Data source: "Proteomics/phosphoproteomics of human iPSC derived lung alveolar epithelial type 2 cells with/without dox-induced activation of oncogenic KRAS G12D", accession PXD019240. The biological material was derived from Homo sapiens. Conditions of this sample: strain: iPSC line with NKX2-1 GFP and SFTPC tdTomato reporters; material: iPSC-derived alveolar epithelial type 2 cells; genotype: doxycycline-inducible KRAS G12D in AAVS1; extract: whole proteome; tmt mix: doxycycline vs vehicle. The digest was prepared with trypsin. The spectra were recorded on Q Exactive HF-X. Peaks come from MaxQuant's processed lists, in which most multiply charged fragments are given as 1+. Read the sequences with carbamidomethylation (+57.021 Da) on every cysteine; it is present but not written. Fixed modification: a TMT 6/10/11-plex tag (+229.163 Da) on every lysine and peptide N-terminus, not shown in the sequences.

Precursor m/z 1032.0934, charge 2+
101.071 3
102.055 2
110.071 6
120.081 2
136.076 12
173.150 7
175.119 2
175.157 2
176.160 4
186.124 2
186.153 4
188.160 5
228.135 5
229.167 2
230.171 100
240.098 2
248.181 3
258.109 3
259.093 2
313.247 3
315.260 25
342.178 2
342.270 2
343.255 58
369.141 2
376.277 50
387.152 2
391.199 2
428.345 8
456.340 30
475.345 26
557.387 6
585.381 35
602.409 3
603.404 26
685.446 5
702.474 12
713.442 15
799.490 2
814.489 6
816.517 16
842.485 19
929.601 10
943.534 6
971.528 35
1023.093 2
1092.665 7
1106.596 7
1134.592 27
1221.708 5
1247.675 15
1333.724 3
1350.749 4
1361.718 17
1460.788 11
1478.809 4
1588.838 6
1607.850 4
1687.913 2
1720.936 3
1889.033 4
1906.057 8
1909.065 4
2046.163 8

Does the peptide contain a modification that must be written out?
Nope.

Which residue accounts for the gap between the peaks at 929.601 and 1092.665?
Here the gap is 163.064, a match for tyrosine (Y) with its residue mass of 163.063.

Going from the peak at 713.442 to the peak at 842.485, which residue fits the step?
The two peaks differ by 129.043; this matches glutamate (E), residue mass 129.043.

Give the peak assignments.
101.07 = imm. Q; 102.06 = imm. E; 136.08 = imm. Y; 228.14 = int. LN; 230.17 = whole tag; 240.10 = int. EQ-H2O; 258.11 = int. EQ; 259.09 = int. EE; 315.26 = a1; 342.18 = int. NVQ; 343.26 = b1; 369.14 = int. EQE-H2O; 376.28 = y1; 387.15 = int. EQE; 391.20 = int. YLN; 428.35 = a2; 456.34 = b2; 475.35 = y2; 557.39 = a3; 585.38 = b3; 603.40 = y3; 685.45 = y4-NH3; 702.47 = y4; 713.44 = b4; 799.49 = y5-NH3; 814.49 = a5; 816.52 = y5; 842.49 = b5; 929.60 = y6; 943.53 = a6; 971.53 = b6; 1023.09 = precursor-H2O++; 1092.67 = y7; 1106.60 = a7; 1134.59 = b7; 1221.71 = y8; 1247.68 = b8; 1333.72 = y9-NH3; 1350.75 = y9; 1361.72 = b9; 1460.79 = b10; 1478.81 = y10; 1588.84 = b11; 1607.85 = y11; 1687.91 = b12; 1720.94 = y12

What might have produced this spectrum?
LIEQEEYLNVQVK
Confidence: near certain, 99%

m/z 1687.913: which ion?
The signal at m/z 1687.913 corresponds to b12, namely the first 12 residues (LIEQEEYLNVQV), charge 1+.

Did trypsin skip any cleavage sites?
Count: 0.